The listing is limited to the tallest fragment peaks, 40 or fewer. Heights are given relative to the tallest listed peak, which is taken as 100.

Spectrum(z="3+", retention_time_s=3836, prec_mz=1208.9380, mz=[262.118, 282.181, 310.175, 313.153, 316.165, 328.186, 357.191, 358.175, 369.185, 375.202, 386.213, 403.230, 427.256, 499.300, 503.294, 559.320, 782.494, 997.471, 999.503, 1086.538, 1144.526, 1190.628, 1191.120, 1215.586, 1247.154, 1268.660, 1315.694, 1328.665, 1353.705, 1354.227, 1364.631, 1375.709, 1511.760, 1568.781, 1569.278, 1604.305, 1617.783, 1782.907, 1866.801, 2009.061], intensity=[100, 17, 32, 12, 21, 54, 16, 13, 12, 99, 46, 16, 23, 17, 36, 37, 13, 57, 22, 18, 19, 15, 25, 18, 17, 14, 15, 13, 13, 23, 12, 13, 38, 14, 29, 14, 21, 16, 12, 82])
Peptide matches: unknown

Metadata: The digestion used trypsin. Peptide fragmentation: HCD.